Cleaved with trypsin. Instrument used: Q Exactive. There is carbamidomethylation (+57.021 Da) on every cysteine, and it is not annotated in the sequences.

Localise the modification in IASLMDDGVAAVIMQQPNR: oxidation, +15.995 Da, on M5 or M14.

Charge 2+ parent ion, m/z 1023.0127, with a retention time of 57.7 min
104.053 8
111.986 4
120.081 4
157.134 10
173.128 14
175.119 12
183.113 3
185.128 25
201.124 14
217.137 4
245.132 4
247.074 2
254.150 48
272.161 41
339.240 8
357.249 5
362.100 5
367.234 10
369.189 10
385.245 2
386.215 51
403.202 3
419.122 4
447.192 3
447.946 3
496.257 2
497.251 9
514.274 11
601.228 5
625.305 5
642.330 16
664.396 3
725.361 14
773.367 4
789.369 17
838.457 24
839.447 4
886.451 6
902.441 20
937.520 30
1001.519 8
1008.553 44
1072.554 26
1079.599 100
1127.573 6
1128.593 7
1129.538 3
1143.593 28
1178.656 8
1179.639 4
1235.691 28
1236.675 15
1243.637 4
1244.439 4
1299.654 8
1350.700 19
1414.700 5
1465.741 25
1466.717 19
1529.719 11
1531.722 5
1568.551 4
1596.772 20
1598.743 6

Modification at M14 explains y6+ at 789.369, y8+ at 1001.519 and y9+ at 1072.554; modification at M5 does not. The location is M14: IASLMDDGVAAVIM[+15.9949]QQPNR.

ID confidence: 99%
Annotated peaks: 175.119 (y1+), 386.215 (y3+), 514.274 (y4+), 642.330 (y5+), 789.369 (y6+), 1001.519 (y8+), 1072.554 (y9+), 1414.700 (y13+), 185.128 (b2+), 272.161 (b3+), 385.245 (b4+), 369.189 (y3-NH3+), 497.251 (y4-NH3+), 625.305 (y5-NH3+), 838.457 (y7-CH4SO+), 937.520 (y8-CH4SO+), 1008.553 (y9-CH4SO+), 1079.599 (y10-CH4SO+), 1178.656 (y11-CH4SO+), 1235.691 (y12-CH4SO+), 1465.741 (y14-CH4SO+), 1596.772 (y15-CH4SO+), 254.150 (b3-H2O+), 367.234 (b4-H2O+), 157.134 (a2+), 357.249 (a4+), 173.128 (int. SL-CO), 183.113 (int. SL-H2O), 201.124 (int. SL), 217.137 (int. LM-CO), 245.132 (int. LM), 247.074 (int. MD), 362.100 (int. MDD), 403.202 (int. ASLM), 419.122 (int. MDDG), 447.192 (int. SLMD), 104.053 (M immonium)